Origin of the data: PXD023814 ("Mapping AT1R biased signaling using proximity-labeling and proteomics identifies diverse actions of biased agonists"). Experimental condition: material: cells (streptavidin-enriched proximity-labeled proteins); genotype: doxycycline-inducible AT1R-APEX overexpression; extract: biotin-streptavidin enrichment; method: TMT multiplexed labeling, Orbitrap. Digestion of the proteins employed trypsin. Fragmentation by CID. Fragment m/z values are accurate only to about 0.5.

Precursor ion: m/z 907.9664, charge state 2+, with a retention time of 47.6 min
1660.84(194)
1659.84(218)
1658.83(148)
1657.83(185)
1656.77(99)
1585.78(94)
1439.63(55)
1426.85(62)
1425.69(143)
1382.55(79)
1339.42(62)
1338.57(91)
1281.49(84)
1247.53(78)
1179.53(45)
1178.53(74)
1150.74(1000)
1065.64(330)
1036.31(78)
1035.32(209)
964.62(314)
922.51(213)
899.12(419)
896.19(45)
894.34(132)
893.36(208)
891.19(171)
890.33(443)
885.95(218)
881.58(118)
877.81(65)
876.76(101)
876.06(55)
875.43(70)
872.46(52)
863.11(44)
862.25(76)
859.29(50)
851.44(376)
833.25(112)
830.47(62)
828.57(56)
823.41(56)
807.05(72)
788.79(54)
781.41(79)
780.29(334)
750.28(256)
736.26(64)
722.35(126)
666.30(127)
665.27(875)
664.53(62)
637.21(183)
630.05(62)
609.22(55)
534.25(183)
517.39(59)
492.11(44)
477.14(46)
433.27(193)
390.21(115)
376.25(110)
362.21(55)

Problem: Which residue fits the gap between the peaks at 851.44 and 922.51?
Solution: Observed 71.07, residue mass 71.04, matched to alanine (A).

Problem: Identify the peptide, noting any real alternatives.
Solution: [+229.1629]-C[+57.0215]SC[+57.0215]LTALDMTGK[+229.1629]
Reliability: 0.99
Could also be: -

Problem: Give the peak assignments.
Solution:
362.21 → a1
376.25 → y1
390.21 → b1
433.27 → y2
477.14 → b2
517.39 → y3-NH3
534.25 → y3
609.22 → a3
637.21 → b3
665.27 → y4
666.30 → y4 iso1
722.35 → a4
750.28 → b4
780.29 → y5
781.41 → y5 iso1
823.41 → a5
833.25 → b5-H2O
851.44 → b5
875.43 → y6-H2O
893.36 → y6
894.34 → y6 iso1
899.12 → parent-H2O²⁺
922.51 → b6
964.62 → y7
1035.32 → b7
1036.31 → b7 iso1
1065.64 → y8
1150.74 → b8
1178.53 → y9
1179.53 → y9 iso1
1281.49 → b9
1338.57 → y10
1339.42 → y10 iso1
1382.55 → b10
1425.69 → y11
1426.85 → y11 iso1
1439.63 → b11

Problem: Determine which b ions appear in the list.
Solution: b1, b2, b3, b4, b5, b6, b7, b8, b9, b10 and b11.

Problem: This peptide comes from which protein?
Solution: Disco-interacting protein 2 homolog B (DIP2B, Q9P265), residues 353 to 364.